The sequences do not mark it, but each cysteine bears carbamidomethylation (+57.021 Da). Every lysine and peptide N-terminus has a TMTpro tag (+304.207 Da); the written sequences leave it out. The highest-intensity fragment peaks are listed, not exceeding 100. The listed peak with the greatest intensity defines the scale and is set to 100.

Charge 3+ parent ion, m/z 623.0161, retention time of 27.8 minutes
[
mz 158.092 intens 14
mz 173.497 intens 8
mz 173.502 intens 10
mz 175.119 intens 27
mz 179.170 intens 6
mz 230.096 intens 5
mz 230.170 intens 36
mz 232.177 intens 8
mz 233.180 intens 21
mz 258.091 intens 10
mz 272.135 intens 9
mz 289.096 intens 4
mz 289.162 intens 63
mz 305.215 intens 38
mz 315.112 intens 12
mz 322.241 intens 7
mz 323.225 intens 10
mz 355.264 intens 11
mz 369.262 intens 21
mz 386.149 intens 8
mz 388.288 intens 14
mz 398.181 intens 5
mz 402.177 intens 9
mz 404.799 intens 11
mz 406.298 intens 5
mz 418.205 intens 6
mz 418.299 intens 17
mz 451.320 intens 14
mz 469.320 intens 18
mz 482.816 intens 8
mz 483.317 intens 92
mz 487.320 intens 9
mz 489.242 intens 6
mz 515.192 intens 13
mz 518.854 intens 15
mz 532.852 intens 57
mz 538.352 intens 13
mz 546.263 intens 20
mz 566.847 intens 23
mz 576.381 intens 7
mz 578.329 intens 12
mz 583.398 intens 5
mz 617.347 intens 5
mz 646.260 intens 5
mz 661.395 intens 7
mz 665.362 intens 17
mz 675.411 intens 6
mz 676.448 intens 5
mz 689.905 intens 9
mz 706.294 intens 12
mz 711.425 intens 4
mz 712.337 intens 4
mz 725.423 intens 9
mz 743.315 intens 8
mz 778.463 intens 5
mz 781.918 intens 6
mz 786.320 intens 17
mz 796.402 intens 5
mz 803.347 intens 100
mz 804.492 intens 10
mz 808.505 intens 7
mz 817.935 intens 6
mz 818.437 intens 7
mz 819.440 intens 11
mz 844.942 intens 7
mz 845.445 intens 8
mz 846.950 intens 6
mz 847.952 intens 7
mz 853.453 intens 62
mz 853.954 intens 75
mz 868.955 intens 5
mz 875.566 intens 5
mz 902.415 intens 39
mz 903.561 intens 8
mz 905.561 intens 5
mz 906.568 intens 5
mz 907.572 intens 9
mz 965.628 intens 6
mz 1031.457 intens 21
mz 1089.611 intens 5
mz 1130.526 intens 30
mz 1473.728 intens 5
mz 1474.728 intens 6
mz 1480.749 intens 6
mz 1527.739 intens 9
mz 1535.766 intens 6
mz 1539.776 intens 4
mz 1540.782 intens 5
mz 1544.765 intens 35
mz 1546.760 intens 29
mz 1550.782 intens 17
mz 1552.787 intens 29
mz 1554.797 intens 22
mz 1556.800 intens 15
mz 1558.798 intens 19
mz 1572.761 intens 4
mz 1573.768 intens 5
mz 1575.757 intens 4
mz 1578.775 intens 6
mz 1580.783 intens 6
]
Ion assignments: y1-NH3 (158.09); y1 (175.12); y3-NH3 (272.14); int CGA (289.10); y3 (289.16); whole tag (305.22); int PCG (315.11); b1^2+ (369.26); int PCGA (386.15); y8^2+ (402.18); y4 (418.21); b3^2+ (483.32); y5 (489.24); int PCGAE (515.19); b4^2+ (532.85); y6 (546.26); p-NH3^3+ (617.35); b6^2+ (661.40); b7^2+ (689.91); y7 (706.29); b8^2+ (725.42); y8-NH3 (786.32); y8 (803.35); y9 (902.42); b3 (965.63); y10 (1031.46); y11 (1130.53)
Top hit: KVEVPCGAEGGR (confident)
Mods: only the fixed ones | Intensity explained: 43% | Bonds covered: 10 of 11 | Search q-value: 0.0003 | Neutral mass: 1866.026 Da | Order not fixed by the main ion series: none

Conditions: This one is from Rattus norvegicus. Sample conditions: material: whole brain. Peptides were generated by digestion with trypsin. Spectra from Orbitrap Fusion, fragmentation method HCD.